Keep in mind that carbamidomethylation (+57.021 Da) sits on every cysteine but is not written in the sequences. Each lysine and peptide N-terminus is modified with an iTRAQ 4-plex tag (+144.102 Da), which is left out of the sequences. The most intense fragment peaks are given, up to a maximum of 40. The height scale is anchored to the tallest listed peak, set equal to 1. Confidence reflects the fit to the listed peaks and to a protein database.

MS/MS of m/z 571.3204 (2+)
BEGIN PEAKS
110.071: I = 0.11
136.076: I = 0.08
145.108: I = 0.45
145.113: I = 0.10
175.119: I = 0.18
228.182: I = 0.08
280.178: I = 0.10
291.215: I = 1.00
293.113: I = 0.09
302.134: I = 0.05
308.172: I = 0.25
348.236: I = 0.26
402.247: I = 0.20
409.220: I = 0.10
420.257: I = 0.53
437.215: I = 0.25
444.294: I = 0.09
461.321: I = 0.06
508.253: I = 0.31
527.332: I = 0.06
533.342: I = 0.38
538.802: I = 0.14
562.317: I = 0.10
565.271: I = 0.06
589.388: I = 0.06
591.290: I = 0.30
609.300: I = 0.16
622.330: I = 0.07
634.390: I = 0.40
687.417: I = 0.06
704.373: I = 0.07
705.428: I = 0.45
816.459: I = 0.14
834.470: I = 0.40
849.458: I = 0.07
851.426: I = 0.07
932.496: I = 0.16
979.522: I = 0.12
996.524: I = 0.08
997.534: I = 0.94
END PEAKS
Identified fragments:
291.215: y1
420.257: y2
533.342: y3
634.390: y4
705.428: y5
834.470: y6
308.172: b1
437.215: b2
508.253: b3
609.300: b4
851.426: b6
402.247: y2-H2O
687.417: y5-H2O
816.459: y6-H2O
591.290: b4-H2O
704.373: b5-H2O
280.178: a1
409.220: a2
562.317: precursor-H2O++
302.134: EAT internal
136.076: imm. Y
145.108: tag ion
First choice: YEATLEK, near certain, 99%
Modifications: only the fixed ones
Formula: C46[13C]6H84N10[15N]2O16
Theoretical neutral mass: 1140.6270 Da
Backbone bonds with an ion: 6 of 6
Protein: Albumin (Alb, P07724)

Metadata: Sample from Mus musculus. Conditions of this sample: material: sperm; itraq mix: Cmtm4 knockout and wild type. The peptides come from proteins digested with trypsin. MS/MS acquired on Q Exactive.